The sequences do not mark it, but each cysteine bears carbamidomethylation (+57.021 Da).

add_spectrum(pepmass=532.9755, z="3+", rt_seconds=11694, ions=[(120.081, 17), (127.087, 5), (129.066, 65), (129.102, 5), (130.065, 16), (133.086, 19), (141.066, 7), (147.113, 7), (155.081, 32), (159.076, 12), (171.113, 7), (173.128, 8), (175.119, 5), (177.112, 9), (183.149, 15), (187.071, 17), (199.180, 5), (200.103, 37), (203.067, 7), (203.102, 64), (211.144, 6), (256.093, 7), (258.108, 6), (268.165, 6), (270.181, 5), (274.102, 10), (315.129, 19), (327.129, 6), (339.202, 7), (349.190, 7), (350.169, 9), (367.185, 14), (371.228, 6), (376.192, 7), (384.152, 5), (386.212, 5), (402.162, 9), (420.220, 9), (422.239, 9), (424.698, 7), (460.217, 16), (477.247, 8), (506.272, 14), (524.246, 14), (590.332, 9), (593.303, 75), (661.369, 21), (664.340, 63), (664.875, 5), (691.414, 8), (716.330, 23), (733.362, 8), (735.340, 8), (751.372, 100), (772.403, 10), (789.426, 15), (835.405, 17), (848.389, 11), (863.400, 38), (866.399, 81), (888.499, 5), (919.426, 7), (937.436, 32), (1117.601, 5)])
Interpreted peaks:
| m/z | ion |
|---|---|
| 661.369 | y6 |
| 460.217 | y4-NH3 |
| 789.426 | y7 |
| 772.403 | y7-NH3 |
| 590.332 | y5 |
| 477.247 | y4 |
| 691.414 | b8-H2O |
| 147.113 | y1 |
| 349.190 | y3 |
| 171.113 | b2 |
| 1117.601 | y11 |
| 270.181 | b3 |
| 129.102 | y1-H2O |
| 888.499 | y8 |
Best candidate: LGVPIGATVQAIQAMK
Chance of being right: 90%
Modifications: none
Molecular formula: C71H125N19O20S
Calculated monoisotopic mass: 1595.9069 Da
Precursor mass error: -1.4 ppm
Share of listed intensity explained: 12%
Bond coverage: 10 of 15
Termini: one end was not made by the enzyme
Order not shown by the fragments: L1-G2, P4-I5, G6-T8, A14-M15

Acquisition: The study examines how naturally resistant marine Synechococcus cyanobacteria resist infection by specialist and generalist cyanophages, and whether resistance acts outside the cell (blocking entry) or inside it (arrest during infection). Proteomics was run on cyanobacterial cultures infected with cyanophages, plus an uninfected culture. For digestion, trypsin was used. Data were collected with HCD fragmentation on Q Exactive.